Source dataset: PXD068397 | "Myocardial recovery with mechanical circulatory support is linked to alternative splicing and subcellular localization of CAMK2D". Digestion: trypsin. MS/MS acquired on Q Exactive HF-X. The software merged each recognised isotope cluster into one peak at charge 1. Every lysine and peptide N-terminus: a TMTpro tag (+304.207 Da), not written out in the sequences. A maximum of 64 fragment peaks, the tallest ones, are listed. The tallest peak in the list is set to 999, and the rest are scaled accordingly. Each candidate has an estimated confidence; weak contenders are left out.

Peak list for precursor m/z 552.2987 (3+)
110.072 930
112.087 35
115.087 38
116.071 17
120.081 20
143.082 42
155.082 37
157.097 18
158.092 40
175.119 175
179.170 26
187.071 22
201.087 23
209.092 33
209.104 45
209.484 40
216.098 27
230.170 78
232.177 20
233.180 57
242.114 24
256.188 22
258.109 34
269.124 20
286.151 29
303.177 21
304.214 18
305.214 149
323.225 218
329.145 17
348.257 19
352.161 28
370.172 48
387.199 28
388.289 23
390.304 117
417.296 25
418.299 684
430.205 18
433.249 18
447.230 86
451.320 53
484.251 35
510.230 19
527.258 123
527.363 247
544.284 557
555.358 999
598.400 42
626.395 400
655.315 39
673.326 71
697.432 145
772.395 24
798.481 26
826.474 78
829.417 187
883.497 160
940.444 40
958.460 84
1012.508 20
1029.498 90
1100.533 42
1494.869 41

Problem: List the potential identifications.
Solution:
#1 LHAAEGVEPGSQR	99%

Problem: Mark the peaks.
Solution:
b2 555.358
immonium H 110.072
b1 418.299
y5 544.284
b3 626.395
a2 527.363
y8 829.417
y1 175.119
b6 883.497
whole tag 305.214
b4 697.432
y5-NH3 527.258
a1 390.304
y10 1029.498
y4 447.230
y9 958.460
b5 826.474
y6 673.326
PGSQ internal 370.172
HA internal 209.104
AA internal 143.082
a3 598.400
y11 1100.533
y9-H2O 940.444
y1-NH3 158.092
y6-H2O 655.315
AA-CO internal 115.087
PG internal 155.082
immonium R-NH3 112.087
AEG internal 258.109
y2-NH3 286.151
SQ internal 216.098
a5 798.481
y7 772.395
PGS internal 242.114
AE internal 201.087
EG internal 187.071
y2 303.177
b6-H2O++ 433.249
GV internal 157.097
y4-NH3 430.205
AAEG internal 329.145